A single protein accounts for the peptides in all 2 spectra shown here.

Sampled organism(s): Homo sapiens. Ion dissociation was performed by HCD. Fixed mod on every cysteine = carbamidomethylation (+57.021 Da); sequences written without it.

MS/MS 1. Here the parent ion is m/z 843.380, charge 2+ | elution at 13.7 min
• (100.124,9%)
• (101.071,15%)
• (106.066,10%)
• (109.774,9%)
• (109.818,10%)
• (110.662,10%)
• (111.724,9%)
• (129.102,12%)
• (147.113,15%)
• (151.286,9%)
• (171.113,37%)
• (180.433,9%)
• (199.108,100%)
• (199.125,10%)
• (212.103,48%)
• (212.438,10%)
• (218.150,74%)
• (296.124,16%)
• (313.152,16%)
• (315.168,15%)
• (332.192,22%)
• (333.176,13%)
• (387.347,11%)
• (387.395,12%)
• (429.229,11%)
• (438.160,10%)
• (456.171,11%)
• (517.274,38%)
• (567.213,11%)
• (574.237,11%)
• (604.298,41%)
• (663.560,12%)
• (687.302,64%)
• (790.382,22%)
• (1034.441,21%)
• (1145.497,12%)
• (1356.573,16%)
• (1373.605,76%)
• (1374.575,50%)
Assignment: TPNPNQDQ(deam)WSGQNAK
Match confidence: 0.95
Peak assignments: imm Q (101.071) | y1-H2O (129.102) | y1 (147.113) | a2 (171.113) | b2 (199.108) | int. PN (212.103) | y2 (218.150) | b3-NH3 (296.124) | b3 (313.152) | y3-NH3 (315.168) | y3 (332.192) | y5 (517.274) | y6 (604.298) | y12 2+ (687.302) | y7 (790.382) | y9 (1034.441) | y10-NH3 (1145.497) | y12-NH3 (1356.573) | y12 (1373.605)

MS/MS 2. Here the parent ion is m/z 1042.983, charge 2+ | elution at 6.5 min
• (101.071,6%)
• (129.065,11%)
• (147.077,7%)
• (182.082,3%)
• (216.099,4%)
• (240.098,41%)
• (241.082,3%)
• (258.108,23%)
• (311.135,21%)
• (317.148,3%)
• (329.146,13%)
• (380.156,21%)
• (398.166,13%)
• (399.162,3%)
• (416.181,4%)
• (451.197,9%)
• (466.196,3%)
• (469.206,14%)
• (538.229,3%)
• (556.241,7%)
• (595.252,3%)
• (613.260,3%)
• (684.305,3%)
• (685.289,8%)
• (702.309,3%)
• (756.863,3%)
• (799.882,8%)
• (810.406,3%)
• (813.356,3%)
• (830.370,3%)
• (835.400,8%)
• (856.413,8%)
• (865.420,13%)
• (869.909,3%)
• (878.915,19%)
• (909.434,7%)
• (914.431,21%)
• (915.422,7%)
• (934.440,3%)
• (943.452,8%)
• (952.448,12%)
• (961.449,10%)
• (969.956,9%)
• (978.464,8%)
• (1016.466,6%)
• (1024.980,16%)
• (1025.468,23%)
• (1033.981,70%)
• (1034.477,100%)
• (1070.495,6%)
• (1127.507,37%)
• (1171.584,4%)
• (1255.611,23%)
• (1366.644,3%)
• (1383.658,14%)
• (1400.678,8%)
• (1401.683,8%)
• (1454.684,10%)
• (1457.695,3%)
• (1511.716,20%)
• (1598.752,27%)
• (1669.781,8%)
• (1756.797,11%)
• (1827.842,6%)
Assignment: EQASASGAQKGRTQGGSQSSY
Match confidence: 0.99
Peak assignments: imm Q (101.071) | int. GA (129.065) | y1 (182.082) | int. SQ (216.099) | b2-H2O (240.098) | b2-NH3 (241.082) | b2 (258.108) | b3-H2O (311.135) | int. ASAS (317.148) | b3 (329.146) | b4-H2O (398.166) | b4 (416.181) | y4-H2O (466.196) | b5-H2O (469.206) | b6-H2O (556.241) | b7-H2O (613.260) | b8-H2O (684.305) | y7 (685.289) | b8 (702.309) | y16 2+ (799.882) | b9 (830.370) | y17 2+ (835.400) | b18-H2O 2+ (856.413) | b18 2+ (865.420) | y18-H2O 2+ (869.909) | y18 2+ (878.915) | y19 2+ (914.431) | b20-H2O 2+ (943.452) | b20 2+ (952.448) | y20-NH3 2+ (969.956) | y20 2+ (978.464) | parent-H2O 2+ (1033.981) | parent-NH3 2+ (1034.477) | y10 (1070.495) | y11 (1127.507) | b12 (1171.584) | y12 (1255.611) | y13-NH3 (1366.644) | y13 (1383.658) | b14 (1400.678) | b14 iso1 (1401.683) | y14 (1454.684) | b15 (1457.695) | y15 (1511.716) | y16 (1598.752) | y17 (1669.781) | y18 (1756.797) | y19 (1827.842)

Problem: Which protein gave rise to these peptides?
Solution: Semenogelin-2 (SEMG2, Q02383).

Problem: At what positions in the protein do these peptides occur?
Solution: EQASASGAQKGRTQGGSQSSY (174-194), TPNPNQDQWSGQNAK (510-524).

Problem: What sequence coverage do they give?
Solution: In residues: 36 of 582, or 6%.